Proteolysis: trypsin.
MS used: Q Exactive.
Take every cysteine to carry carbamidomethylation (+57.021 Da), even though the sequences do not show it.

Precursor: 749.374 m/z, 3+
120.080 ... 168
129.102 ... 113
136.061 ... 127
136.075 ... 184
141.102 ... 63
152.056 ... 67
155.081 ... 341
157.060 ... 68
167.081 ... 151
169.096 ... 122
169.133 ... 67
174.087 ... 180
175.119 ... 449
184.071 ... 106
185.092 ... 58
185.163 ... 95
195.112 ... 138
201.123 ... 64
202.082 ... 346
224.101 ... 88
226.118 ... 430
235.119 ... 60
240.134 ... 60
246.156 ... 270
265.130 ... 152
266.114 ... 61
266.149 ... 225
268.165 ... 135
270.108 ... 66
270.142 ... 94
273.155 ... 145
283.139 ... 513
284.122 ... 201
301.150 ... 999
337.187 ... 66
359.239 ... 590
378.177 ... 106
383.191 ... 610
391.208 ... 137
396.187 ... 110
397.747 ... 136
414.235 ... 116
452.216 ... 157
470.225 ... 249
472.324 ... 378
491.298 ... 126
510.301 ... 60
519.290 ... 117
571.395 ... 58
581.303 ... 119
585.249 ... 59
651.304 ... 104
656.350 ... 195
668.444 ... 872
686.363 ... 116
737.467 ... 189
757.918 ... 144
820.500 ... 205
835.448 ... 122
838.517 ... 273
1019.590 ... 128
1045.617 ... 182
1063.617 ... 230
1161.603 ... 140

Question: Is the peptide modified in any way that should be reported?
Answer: Yes, this peptide carries phosphorylation on S15.

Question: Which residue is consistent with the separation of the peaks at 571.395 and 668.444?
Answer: The spacing of 97.049 matches proline (P), whose residue mass is 97.053.

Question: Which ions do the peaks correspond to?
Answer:
y_1 +R 175.119
y_2 +A 246.156
y_3 +L 359.239
y_4 +I 472.324
y_5 +V 571.395
y_6 +P 668.444
y_7 +S(ph) 835.448
y_10 +PQT 1161.603
y_10++ 581.303
b_2 +NS 202.082
b_3 +V 301.150
b_4 +L 414.235
y_7-H3PO4 737.467
y_8-H3PO4 838.517
y_10-H3PO4 1063.617
b_2-H2O 184.071
b_3-H2O 283.139
b_3-NH3 284.122
a_2 174.087
a_3 273.155
int PG 155.081
int SP-H2O 167.081
int SP 185.092
int LS 201.123
int PQ 226.118
int PGL 268.165
int DPG 270.108
int DPGL 383.191
int PGLDS 470.225

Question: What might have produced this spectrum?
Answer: NSVLSDPGLDSPQTS(ph)PVILAR
Match probability: 99%